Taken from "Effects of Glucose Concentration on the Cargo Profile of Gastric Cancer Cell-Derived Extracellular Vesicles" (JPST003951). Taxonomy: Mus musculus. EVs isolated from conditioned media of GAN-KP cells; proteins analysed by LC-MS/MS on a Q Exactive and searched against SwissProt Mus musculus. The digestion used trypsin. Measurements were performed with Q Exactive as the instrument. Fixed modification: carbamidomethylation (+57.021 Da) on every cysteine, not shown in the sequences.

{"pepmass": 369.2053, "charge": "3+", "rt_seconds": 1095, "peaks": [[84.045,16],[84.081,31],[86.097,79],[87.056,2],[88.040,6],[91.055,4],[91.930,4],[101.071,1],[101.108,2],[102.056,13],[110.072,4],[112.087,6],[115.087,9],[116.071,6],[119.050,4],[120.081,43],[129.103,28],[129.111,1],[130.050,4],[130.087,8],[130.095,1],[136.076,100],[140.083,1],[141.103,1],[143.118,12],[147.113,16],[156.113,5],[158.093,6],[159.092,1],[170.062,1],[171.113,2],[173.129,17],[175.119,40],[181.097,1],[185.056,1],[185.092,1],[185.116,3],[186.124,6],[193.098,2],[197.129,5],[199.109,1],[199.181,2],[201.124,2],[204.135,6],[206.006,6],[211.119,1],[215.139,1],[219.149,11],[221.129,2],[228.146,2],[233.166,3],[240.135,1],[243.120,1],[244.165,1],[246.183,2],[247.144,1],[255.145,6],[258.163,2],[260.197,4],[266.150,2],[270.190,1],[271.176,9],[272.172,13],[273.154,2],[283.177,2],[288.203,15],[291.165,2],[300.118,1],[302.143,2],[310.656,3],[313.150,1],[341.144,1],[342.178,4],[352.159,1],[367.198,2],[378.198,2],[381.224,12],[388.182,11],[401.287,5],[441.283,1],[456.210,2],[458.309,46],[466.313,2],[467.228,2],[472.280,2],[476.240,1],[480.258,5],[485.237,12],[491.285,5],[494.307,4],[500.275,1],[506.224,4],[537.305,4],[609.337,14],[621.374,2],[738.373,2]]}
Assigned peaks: 175.119 y1 +R; 288.203 y2 +I; 401.287 y3 +I; 458.309 y4 +G; 621.374 y5 +Y; 186.124 b2 +GK; 273.154 b3 +S; 388.182 b4 +D; 485.237 b5 +P; 243.120 b5++; 158.093 y1-NH3; 270.190 y2-H2O; 271.176 y2-NH3; 441.283 y4-NH3; 255.145 b3-H2O; 467.228 b5-H2O; 143.118 GI-CO internal; 171.113 GI internal; 300.118 SDP internal; 84.081 Imm-K-NH3; 86.097 Imm-L/I; 88.040 Imm-D; 101.108 Imm-K; 112.087 Imm-R-NH3; 136.076 Imm-Y
Top candidate: GKSDPYGIIR
Probability: 99%
Next best: n/a
Modifications: none; Calculated monoisotopic mass: 1104.5928 Da; Precursor mass error: +1.2 ppm; Protein match: Extended synaptotagmin-2 (Esyt2, Q3TZZ7); Position in protein: 334-343; Order not shown by the fragments: G1-K2